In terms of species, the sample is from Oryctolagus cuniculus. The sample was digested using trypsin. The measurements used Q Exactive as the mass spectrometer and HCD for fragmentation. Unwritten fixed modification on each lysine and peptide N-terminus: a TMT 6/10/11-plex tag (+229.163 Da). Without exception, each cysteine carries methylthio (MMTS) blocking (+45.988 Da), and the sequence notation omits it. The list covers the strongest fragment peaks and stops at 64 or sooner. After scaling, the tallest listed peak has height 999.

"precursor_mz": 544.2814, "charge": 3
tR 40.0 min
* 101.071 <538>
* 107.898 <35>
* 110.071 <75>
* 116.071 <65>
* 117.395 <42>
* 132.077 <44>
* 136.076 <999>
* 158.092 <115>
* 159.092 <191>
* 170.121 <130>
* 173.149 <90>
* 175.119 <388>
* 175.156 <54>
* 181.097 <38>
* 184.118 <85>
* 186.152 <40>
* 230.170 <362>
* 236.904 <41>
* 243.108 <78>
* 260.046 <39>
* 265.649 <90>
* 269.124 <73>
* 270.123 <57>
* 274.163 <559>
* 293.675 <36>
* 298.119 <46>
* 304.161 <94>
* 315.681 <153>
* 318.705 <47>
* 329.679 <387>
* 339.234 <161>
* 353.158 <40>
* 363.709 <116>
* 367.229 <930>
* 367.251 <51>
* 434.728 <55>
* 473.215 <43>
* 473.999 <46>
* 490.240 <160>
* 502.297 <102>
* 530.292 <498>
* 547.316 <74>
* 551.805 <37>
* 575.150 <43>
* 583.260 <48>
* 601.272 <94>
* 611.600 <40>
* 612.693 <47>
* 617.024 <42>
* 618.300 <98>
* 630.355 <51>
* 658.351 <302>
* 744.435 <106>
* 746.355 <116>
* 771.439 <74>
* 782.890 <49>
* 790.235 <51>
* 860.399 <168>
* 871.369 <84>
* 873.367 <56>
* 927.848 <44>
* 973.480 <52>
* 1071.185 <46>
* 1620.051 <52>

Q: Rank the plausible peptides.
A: HYQINQQWER [high]

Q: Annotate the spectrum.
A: 101.071 immonium Q; 110.071 immonium H; 136.076 immonium Y; 158.092 y1-NH3; 159.092 immonium W; 175.119 y1; 184.118 b1^2; 230.170 tag ion; 243.108 int. NQ; 265.649 b2^2; 304.161 y2; 329.679 b3^2; 339.234 a1; 367.229 b1; 434.728 b5-NH3^2; 473.215 y3-NH3; 490.240 y3; 502.297 a2; 530.292 b2; 601.272 y4-NH3; 618.300 y4; 630.355 a3; 658.351 b3; 746.355 y5; 771.439 b4; 860.399 y6; 973.480 y7